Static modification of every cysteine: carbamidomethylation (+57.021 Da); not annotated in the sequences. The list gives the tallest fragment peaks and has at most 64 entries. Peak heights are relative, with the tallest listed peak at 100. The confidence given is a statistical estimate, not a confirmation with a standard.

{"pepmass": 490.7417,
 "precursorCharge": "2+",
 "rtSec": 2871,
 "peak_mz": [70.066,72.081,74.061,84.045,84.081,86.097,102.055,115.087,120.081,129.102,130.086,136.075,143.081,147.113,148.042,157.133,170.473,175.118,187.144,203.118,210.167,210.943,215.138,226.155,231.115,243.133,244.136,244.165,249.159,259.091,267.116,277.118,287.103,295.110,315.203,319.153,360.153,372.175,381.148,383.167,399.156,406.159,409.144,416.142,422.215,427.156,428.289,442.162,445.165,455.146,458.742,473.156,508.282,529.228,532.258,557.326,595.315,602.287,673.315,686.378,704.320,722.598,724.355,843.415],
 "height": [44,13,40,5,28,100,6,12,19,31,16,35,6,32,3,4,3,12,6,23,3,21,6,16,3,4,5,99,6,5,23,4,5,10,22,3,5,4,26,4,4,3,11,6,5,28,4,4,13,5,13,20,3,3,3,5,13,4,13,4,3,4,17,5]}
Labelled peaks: 147.11 [y1] | 244.17 [y2] | 315.20 [y3] | 428.29 [y4] | 557.33 [y5] | 686.38 [y6] | 295.11 [b2] | 129.10 [y1-18] | 130.09 [y1-17] | 226.16 [y2-18] | 231.12 [b2-64] | 360.15 [b3-64] | 602.29 [b5-64] | 673.32 [b6-64] | 267.12 [a2] | 458.74 [prec-64^2] | 215.14 [EI-28 internal] | 243.13 [EI internal] | 259.09 [EE internal] | 277.12 [FE internal] | 372.18 [EEI internal] | 406.16 [FEE internal] | 70.07 [P immonium] | 84.05 [E-18 immonium] | 84.08 [K-17 immonium] | 86.10 [L/I immonium] | 102.06 [E immonium] | 120.08 [F immonium]
Best hit: M[+15.9949]FEEIAPK
P(correct): 0.99
Close rivals: none
Mods: oxidation on M1
Theoretical neutral mass: 979.4685 Da
Mass error: +0.4 ppm
Backbone bonds with an ion: 6 of 7

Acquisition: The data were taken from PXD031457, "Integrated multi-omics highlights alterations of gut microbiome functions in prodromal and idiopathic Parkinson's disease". Conditions of this sample: organism: human gut metagenome; material: feces. Digestion was done with trypsin. Instrument used: Q Exactive HF.